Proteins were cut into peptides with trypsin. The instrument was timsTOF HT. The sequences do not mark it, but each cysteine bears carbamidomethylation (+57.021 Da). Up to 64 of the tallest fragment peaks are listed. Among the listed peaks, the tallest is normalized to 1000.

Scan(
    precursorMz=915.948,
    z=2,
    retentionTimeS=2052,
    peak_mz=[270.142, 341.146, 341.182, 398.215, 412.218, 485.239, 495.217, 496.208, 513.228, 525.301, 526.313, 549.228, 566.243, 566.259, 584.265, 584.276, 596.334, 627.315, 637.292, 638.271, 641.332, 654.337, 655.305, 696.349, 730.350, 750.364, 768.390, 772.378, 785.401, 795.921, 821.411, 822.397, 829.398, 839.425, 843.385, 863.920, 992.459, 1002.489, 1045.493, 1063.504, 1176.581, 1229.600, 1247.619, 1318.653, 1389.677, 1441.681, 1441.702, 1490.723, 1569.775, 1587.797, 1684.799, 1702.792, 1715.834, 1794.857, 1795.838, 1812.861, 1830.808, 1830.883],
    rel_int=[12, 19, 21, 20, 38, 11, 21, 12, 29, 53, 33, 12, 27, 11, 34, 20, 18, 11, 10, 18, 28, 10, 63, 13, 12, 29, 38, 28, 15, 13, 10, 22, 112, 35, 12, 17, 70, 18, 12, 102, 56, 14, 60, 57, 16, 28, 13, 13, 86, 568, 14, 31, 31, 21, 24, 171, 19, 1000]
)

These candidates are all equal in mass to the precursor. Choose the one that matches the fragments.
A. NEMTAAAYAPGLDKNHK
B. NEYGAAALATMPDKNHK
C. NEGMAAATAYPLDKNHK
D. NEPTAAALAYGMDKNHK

D. A count of matched b and y ions gives 5 for A, 5 for B, 5 for C and 21 for D.

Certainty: 99%
Fragment annotation:
b3: 341.15
int PTAA: 341.18
y3: 398.22
int PTAAA: 412.22
b5-H2O: 495.22
b5-NH3: 496.21
b5: 513.23
int PTAAAL: 525.30
y4: 526.31
b6-H2O: 566.26
b6: 584.27
b7-H2O: 637.29
b7-NH3: 638.27
y5: 641.33
b7: 655.31
b8: 768.39
y6: 772.38
y15-H2O^2: 785.40
b9-H2O: 821.41
b9-NH3: 822.40
y7: 829.40
b9: 839.43
y8: 992.46
b10: 1002.49
y9-H2O: 1045.49
y9: 1063.50
y10: 1176.58
y11-H2O: 1229.60
y11: 1247.62
y12: 1318.65
y13: 1389.68
y14: 1490.72
y15-H2O: 1569.78
y15: 1587.80
b16: 1684.80
precursor: 1830.88